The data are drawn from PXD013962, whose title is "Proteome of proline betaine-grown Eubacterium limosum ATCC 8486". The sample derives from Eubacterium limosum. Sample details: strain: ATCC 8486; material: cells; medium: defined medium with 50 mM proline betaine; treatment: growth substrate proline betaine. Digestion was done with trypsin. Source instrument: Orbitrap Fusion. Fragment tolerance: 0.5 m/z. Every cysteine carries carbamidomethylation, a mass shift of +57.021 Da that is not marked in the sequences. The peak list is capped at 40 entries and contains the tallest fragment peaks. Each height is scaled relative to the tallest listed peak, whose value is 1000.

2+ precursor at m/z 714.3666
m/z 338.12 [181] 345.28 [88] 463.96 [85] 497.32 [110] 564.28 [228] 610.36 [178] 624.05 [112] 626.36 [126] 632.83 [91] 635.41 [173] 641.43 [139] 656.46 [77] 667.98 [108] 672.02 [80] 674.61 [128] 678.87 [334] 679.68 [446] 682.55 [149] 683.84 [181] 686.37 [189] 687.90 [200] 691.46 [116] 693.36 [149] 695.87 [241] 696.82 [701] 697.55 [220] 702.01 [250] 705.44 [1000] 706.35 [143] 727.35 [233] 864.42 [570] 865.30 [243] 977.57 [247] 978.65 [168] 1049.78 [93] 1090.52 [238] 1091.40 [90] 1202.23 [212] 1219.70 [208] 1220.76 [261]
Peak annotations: b3 (338.12), b5 (564.28), y10++ (610.36), y5 (626.36), b11++ (641.43), y11++ (678.87), parent-H2O++ (705.44), y6 (727.35), y7 (864.42), y7 M+1 (865.30), y8 (977.57), y8 M+1 (978.65), y9 (1090.52), y9 M+1 (1091.40), y10 (1219.70)
Candidates:
1) AHELLHTTYSQK [firm]
Modified residues: none; Monoisotopic mass: 1426.7205 Da; Precursor error: -1.3 ppm; Intensity explained: 48%; Bonds covered: 8 of 11